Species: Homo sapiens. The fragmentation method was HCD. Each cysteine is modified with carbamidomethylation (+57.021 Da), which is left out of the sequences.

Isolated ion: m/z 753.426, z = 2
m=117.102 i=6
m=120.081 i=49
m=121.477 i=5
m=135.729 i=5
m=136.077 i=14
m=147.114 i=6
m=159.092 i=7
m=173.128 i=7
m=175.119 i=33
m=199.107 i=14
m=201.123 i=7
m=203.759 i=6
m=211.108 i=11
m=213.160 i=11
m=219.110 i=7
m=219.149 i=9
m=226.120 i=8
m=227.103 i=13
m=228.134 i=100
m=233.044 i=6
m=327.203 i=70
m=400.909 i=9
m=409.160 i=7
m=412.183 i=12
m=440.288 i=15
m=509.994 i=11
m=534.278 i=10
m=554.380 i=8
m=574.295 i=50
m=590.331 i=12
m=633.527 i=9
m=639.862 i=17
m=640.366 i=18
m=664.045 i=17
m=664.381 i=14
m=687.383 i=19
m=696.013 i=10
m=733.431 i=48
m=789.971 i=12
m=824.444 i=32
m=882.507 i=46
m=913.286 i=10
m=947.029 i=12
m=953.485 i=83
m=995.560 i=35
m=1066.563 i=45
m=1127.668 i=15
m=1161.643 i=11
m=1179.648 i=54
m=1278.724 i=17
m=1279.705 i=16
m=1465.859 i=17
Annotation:
- y1, 175.119
- y5, 574.295
- y6, 687.383
- y7, 824.444
- y8, 953.485
- y9, 1066.563
- y10, 1179.648
- y10^2+, 590.331
- y11, 1278.724
- y11^2+, 639.862
- b2, 228.134
- b3, 327.203
- b4, 440.288
- y10-H2O, 1161.643
- b2-NH3, 211.108
- internal VL, 213.160
- y11^2+ iso1, 640.366
Best hit: VQVLIEHIGNLDR (near certain)
Molecular formula: C66H112N20O20 | Calculated mass: 1504.8362 Da | Matched intensity: 55% | Bonds covered: 8 of 12 | From protein: Clathrin heavy chain 1 (CLTC, Q00610) | Location: 1082-1094 | Organism: Homo sapiens | Residues the ladder does not order: V1-Q2, G9-D12